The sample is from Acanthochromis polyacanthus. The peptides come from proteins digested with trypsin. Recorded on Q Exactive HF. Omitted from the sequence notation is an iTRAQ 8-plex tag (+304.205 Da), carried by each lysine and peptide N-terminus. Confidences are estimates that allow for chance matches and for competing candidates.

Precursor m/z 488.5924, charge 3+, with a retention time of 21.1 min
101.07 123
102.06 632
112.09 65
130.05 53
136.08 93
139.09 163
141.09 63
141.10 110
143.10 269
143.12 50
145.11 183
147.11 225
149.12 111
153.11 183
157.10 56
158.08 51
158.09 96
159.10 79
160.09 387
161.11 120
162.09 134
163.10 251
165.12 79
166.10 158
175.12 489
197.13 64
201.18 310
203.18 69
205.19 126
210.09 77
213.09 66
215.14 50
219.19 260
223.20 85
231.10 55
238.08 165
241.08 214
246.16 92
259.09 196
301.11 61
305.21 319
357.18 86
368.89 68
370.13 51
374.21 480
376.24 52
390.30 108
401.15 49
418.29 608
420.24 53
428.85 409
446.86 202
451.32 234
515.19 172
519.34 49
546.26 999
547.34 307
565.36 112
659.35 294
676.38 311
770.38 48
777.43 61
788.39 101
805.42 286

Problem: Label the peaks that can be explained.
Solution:
ion	m/z
y1 +R	175.12
y2 +A	246.16
y3 +Q	374.21
y5 +GD	546.26
y6 +L	659.35
y7 +E	788.39
b1 +I	418.29
b2 +E	547.34
b3 +E	676.38
b4 +E	805.42
y1-17	158.09
y3-17	357.18
y7-18	770.38
a1	390.30
a2	519.34
a4	777.43
internal-GDQ	301.11
Q immonium	101.07
E immonium	102.06
R-17 immonium	112.09
cleaved tag	305.21

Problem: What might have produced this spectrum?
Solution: IEEELGDQAR
Chance of being right: 99%

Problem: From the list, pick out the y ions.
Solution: y1, y2, y3, y5, y6 and y7.

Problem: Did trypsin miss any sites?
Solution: No site was missed.

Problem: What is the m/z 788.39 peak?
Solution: m/z 788.39 corresponds to y7, i.e. the last 7 residues (ELGDQAR), charge 1+.